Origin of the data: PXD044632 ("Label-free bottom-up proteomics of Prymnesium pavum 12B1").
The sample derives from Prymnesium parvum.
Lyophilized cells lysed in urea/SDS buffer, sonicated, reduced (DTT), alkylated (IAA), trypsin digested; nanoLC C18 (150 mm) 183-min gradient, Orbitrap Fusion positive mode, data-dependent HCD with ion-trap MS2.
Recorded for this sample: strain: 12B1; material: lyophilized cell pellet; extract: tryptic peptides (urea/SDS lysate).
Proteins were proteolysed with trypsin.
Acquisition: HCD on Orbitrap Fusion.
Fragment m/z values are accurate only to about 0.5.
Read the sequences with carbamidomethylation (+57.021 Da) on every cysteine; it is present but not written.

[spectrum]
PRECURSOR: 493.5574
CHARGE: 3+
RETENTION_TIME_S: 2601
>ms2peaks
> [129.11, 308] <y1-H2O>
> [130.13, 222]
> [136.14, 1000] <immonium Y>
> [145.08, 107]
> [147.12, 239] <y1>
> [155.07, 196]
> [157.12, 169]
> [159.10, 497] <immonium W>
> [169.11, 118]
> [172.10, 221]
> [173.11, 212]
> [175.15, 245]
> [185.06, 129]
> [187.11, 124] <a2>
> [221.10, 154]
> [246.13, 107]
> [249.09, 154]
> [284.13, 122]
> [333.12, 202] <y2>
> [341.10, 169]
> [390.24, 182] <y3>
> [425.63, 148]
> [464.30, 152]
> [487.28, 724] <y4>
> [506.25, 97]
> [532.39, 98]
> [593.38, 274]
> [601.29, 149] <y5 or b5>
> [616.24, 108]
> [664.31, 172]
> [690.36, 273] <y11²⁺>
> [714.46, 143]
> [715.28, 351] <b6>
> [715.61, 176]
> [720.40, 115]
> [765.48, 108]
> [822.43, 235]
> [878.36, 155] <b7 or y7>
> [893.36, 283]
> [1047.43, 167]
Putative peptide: VDDRDNYNPGWK
Confidence: almost certain, 99%
Next best: nothing close
Modifications: none | Chemical formula: C64H91N19O22 | Theoretical neutral mass: 1477.6586 Da | Source protein: proline--tRNA ligase (AB1Y20_000648, A0AB34K5F4) | Position in protein: 557-568 | Organism: Prymnesium parvum | Measured neutral mass: 1477.650 Da | Order not fixed by the main ion series: D2-N6, Y7-N8